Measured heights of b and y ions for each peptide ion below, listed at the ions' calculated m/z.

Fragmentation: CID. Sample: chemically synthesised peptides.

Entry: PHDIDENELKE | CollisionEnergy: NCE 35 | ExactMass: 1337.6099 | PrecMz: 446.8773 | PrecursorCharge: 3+
m/z;RA [%];ion
148.060;29;y1
175.577;5;b3++
195.123;3;y3++
232.119;7;b4++
235.119;2;b2
276.155;25;y2
289.632;25;b5++
316.666;18;y5++
350.146;2;b3
354.153;30;b6++
381.187;12;y6++
389.239;95;y3
411.175;31;b7++
438.701;100;y7++
463.230;5;b4
475.696;23;b8++
518.282;44;y4
532.238;16;b9++
552.756;10;y9++
578.257;24;b5
596.286;58;b10++
621.286;3;y10++
632.325;32;y5
707.299;20;b6
761.368;3;y6
821.342;9;b7
950.385;5;b8
1063.469;14;b9

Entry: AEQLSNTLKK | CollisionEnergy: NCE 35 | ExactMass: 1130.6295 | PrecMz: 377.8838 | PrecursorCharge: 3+
m/z;RA [%];ion
402.253;46;y7++
442.230;5;b4
466.282;100;y8++
530.803;23;y9++
690.414;5;y6

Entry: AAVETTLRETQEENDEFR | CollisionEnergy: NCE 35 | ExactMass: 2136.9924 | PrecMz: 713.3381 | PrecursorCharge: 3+
m/z;RA [%];ion
226.119;1;y3++
242.150;11;b3
283.632;4;y4++
322.187;13;y2
371.193;19;b4
405.175;5;y6++
421.740;13;b8++
451.230;8;y3
469.696;12;y7++
472.240;18;b5
486.261;11;b9++
533.725;14;y8++
536.785;49;b10++
566.257;27;y4
573.288;13;b6
584.249;20;y9++
600.815;60;b11++
648.771;21;y10++
665.336;68;b12++
680.300;49;y5
686.372;20;b7
726.821;13;y11++
729.857;29;b13++
783.363;57;y12++
786.879;21;b14++
809.342;36;y6
833.887;19;y13++
842.473;20;b8
844.392;12;b15++
884.411;100;y14++
908.913;17;b16++
938.385;51;y7
948.932;64;y15++
971.516;17;b9
982.448;17;b17++
998.466;58;y16++
1033.985;6;y17++
1066.444;21;y8
1072.563;19;b10
1167.491;4;y9
1200.622;17;b11
1296.534;4;y10
1329.664;4;b12

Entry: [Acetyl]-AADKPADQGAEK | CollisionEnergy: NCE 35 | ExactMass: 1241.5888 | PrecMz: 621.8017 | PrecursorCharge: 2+
m/z;RA [%];ion
276.155;2;y2
298.656;1;b6++
300.119;2;b3
347.193;2;y3
404.214;6;y4
408.198;1;y8++
428.214;2;b4
448.709;3;b9++
472.246;33;y9++
484.228;2;b10++
525.267;1;b5
529.759;5;y10++
532.273;26;y5
565.278;12;y11++
596.304;3;b6
647.299;4;y6
711.331;35;b7
718.337;4;y7
815.389;100;y8
839.389;1;b8
896.411;1;b9
943.484;4;y9
967.448;1;b10
1058.511;2;y10
1096.491;5;b11

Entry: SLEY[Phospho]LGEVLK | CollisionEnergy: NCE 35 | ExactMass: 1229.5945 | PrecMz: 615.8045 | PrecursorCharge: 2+
m/z;RA [%];ion
201.123;16;b2
260.197;7;y2
330.166;9;b3
359.265;10;y3
451.225;2;y7++
488.308;12;y4
515.746;100;y8++
545.329;46;y5
572.289;14;y9++
573.196;42;b4
658.413;43;y6
686.280;21;b5
743.301;7;b6
872.344;10;b7
901.443;64;y7
971.412;11;b8
1030.486;100;y8
1084.496;23;b9

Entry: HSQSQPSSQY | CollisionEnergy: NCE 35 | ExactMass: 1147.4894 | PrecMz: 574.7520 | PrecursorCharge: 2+
m/z;RA [%];ion
182.081;4;y1
310.140;7;y2
333.154;2;b6++
353.157;3;b3
376.670;5;b7++
397.172;9;y3
420.186;2;b8++
440.189;5;b4
484.204;22;y4
568.247;100;b5
581.257;70;y5
665.300;3;b6
709.315;4;y6
752.332;14;b7
796.347;2;y7
839.364;13;b8
967.423;16;b9